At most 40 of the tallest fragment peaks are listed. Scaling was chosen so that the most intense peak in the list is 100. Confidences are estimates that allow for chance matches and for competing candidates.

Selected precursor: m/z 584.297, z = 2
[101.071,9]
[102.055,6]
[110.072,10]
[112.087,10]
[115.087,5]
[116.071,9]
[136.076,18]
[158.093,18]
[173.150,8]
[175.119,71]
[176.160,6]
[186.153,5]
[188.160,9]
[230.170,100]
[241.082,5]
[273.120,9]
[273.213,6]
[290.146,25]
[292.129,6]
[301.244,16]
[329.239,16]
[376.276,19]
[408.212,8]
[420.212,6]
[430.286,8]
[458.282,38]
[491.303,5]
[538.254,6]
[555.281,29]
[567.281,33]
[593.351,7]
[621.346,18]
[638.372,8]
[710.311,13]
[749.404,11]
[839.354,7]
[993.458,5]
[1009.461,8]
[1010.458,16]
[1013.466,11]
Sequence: [+229.1629]-VEYQEDR (0.99)
Molecular formula: C47[13C]4H79N12[15N]O18; Backbone bonds with an ion: 6 of 6; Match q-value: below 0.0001; From protein: Adenylyl cyclase-associated protein 2 (Cap2, Q9CYT6); Location: 333-339; Protein's organism: Mus musculus; Precursor neutral mass: 1166.579 Da; Order taken from the database: none
Explained peaks:
- 175.119: y(1)+
- 290.146: y(2)+
- 710.311: y(5)+
- 839.354: y(6)+
- 329.239: b(1)+
- 458.282: b(2)+
- 621.346: b(3)+
- 749.404: b(4)+
- 158.093: y(1)-NH3+
- 273.120: y(2)-NH3+
- 301.244: a(1)+
- 430.286: a(2)+
- 593.351: a(3)+
- 292.129: internal YQ
- 101.071: immonium Q
- 102.055: immonium E
- 112.087: immonium R-NH3
- 136.076: immonium Y
- 230.170: intact tag

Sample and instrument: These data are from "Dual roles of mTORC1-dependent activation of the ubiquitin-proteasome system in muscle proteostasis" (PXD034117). The sample derives from Mus musculus. Experimental condition: material: skeletal muscle. The peptides come from proteins digested with trypsin. Acquisition instrument: Q Exactive HF.